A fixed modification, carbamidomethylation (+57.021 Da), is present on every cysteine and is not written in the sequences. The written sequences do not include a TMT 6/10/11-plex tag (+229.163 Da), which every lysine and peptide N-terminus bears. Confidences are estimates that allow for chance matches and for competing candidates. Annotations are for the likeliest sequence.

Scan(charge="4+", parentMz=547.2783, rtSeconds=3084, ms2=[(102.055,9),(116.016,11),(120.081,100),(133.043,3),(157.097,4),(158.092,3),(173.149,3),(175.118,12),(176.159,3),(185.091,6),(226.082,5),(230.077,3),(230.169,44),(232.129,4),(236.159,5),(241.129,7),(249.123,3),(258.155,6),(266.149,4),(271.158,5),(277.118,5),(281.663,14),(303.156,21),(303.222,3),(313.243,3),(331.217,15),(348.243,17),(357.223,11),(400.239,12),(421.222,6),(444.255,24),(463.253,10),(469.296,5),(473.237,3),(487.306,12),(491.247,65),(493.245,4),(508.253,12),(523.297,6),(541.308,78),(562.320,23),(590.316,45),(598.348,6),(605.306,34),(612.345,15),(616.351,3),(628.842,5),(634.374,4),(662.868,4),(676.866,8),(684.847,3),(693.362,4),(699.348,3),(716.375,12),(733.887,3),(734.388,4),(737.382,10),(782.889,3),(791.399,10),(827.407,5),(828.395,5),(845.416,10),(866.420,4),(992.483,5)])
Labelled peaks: 175.12 [y1+] | 421.22 [y3+] | 508.25 [y4+] | 605.31 [y5+] | 303.16 [y5++] | 331.22 [b1+] | 491.25 [b2+] | 590.32 [b3+] | 737.38 [b4+] | 866.42 [b5+] | 612.35 [b6++] | 676.87 [b7++] | 733.89 [b8++] | 791.40 [b9++] | 158.09 [y1-NH3+] | 258.16 [y2-CH4SO+] | 357.22 [y3-CH4SO+] | 444.26 [y4-CH4SO+] | 541.31 [y5-CH4SO+] | 271.16 [y5-CH4SO++] | 473.24 [b2-H2O+] | 782.89 [b9-NH3++] | 303.22 [a1+] | 463.25 [a2+] | 562.32 [a3+] | 157.10 [internal PS-CO] | 185.09 [internal PS] | 230.08 [internal ND] | 249.12 [internal FE-CO] | 277.12 [internal FE] | 469.30 [internal EK-H2O] | 487.31 [internal EK] | 616.35 [internal EKE] | 634.37 [internal FEK] | 716.38 [internal KEND] | 102.06 [Imm-E] | 120.08 [Imm-F] | 133.04 [Imm-C(cam)] | 230.17 [whole tag] | 734.39 [b8++ iso1]
Rank 1: TCVFEKENDPSVM(ox)R [near certain, 99%]
Formula: C87[13C]8H154N22[15N]2O30S2
Calculated monoisotopic mass: 2185.0913 Da
Share of listed intensity explained: 82%
Source protein: Acetyl-CoA carboxylase 1 (Acaca, Q5SWU9)
Measured neutral mass: 2185.084 Da
Stretches of unproven order: V12-M13

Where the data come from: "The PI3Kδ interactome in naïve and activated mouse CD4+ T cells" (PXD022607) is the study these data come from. The analysed material came from Mus musculus. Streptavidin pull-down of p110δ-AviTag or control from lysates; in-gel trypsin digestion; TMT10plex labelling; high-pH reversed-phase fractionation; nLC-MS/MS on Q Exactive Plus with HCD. Protease for the digest: trypsin. Mass spectrometer: Q Exactive Plus. Fragmentation method: HCD.